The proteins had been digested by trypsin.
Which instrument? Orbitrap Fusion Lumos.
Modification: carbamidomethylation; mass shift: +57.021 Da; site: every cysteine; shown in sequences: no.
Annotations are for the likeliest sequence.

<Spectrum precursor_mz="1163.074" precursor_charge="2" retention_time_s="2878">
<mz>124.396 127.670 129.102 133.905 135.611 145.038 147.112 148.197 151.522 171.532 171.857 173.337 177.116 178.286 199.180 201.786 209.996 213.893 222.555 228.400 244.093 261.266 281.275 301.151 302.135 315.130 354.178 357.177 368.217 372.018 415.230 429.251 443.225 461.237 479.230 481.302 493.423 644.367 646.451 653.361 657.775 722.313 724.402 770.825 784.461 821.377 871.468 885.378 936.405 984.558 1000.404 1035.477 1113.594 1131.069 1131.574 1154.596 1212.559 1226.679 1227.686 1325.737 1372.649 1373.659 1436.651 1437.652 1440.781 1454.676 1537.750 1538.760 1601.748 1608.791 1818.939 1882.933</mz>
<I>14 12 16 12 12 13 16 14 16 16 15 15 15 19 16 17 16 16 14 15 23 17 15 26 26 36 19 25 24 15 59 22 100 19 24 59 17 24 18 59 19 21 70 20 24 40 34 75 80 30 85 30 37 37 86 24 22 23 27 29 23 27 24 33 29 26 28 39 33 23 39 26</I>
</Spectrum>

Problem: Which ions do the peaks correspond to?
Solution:
y1+ 147.112
y4+ 479.230
y6+ 722.313
y7+ 885.378
y8+ 1000.404
y10+ 1212.559
y12+ 1454.676
y13+ 1601.748
y16+ 1882.933
b3+ 301.151
b5+ 443.225
b7+ 653.361
b8+ 724.402
b9+ 871.468
b10+ 984.558
b11+ 1113.594
b12+ 1226.679
b13+ 1325.737
b14+ 1440.781
y1-H2O+ 129.102
y7-CH4SO+ 821.377
y8-CH4SO+ 936.405
y9-CH4SO+ 1035.477
y12-NH3+ 1437.652
y13-CH4SO+ 1537.750
y14-CH4SO+ 1608.791
y16-CH4SO+ 1818.939
b4-H2O+ 354.178
a5+ 415.230
precursor-CH4SO++ 1131.069
internal NE 244.093
internal GDAA 315.130
internal PIAF 429.251
internal AFIE 461.237
precursor-CH4SO++ isotope 1131.574
b12+ isotope 1227.686
y13-CH4SO+ isotope 1538.760

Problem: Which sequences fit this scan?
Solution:
1. KGDAAPIAFIELVDYNENM(ox)AK, probability 99%

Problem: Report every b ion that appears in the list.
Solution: b3, b5, b7, b8, b9, b10, b11, b12, b13 and b14.

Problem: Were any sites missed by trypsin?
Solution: No cut occurred after K1, so the count is 1.